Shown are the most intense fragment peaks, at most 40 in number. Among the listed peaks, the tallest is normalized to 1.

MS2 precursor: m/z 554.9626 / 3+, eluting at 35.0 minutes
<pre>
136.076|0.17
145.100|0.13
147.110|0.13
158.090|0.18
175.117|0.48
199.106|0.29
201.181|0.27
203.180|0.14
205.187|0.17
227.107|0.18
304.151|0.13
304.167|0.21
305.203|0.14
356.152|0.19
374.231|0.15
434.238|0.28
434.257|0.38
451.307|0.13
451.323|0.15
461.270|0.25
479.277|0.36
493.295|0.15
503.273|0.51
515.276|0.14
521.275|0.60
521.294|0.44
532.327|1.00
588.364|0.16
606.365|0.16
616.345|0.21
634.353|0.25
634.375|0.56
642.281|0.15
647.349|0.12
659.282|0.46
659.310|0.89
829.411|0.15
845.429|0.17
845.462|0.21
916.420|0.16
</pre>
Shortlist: {"[+304.2054]-ESLLSGIPEEER": "secure, 99%"}
Molecular formula: C64[13C]7H119N18[15N]O26; Monoisotopic mass: 1661.8779 Da; Precursor error: -7.2 ppm; Backbone bonds with an ion: 8 of 11; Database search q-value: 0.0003; Protein match: Titin (TTN, A0ABI8A553); Location: 4374-4385; Taxon: Felis catus; Residues the ladder does not order: G6-I7, P8-E10
Fragment matches: 175.117 y1 +R; 304.167 y2 +E; 659.310 y5 +PEE; 829.411 y7 +GI; 916.420 y8 +S; 515.276 y9(2+) +L; 434.257 b1 +[+304.2054]-E; 521.294 b2 +S; 634.375 b3 +L; 158.090 y1-17; 642.281 y5-17; 503.273 b2-18; 493.295 a2; 606.365 a3

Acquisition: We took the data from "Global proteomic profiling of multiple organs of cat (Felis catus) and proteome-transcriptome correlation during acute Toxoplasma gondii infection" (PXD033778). Origin (species): Felis catus. Experimental condition: time: 7 days post-infection. Digestion of the proteins employed trypsin. The instrument was TripleTOF 5600.